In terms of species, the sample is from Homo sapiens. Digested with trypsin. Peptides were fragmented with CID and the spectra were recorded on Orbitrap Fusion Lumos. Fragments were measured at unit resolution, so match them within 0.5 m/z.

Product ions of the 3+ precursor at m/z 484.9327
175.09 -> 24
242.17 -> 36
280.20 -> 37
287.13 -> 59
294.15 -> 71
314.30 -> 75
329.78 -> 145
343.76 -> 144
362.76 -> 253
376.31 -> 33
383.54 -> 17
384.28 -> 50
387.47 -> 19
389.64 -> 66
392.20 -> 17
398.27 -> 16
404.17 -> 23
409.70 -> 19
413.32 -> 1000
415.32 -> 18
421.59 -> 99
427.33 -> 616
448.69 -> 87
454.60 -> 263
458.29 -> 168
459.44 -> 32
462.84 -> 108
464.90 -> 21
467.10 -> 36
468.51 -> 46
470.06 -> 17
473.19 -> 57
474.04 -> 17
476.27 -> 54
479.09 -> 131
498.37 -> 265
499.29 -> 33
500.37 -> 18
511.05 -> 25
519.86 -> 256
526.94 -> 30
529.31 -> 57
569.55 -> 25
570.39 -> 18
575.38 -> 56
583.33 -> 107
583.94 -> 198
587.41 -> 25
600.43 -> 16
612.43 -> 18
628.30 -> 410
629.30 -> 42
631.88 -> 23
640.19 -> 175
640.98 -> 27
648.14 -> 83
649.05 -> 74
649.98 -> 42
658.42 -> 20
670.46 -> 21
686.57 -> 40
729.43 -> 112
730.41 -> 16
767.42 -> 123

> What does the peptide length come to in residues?
The peptide is 10 residues long.

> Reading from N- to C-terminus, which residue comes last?
Residue: lysine (K).

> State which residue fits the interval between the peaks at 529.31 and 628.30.
The gap equals 98.99 and corresponds to valine (V), which has a residue mass of 99.07.

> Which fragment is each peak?
376.31 [y1 +K(+229.16)], 362.76 [y4(2+) +PHN], 413.32 [y5(2+) +T], 462.84 [y6(2+) +V], 519.86 [y7(2+) +N], 583.94 [y8(2+) +Q], 640.19 [y9(2+) +L], 427.33 [y9(3+)], 287.13 [b2 +(+42.01)-ML], 529.31 [b4 +QN], 628.30 [b5 +V], 729.43 [b6 +T], 479.09 [parent-H2O(3+)], 629.30 [b5 isotope], 730.41 [b6 isotope]

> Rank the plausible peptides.
(+42.01)-MLQNVTPHNK(+229.16) [very high]

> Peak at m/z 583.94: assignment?
Ion: y8(2+). m/z: 583.94. Corresponds to the last 8 residues (QNVTPHNK), charge 2+.

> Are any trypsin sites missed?
Count: 0.

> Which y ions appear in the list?
y1, y4, y5, y6, y7, y8 and y9.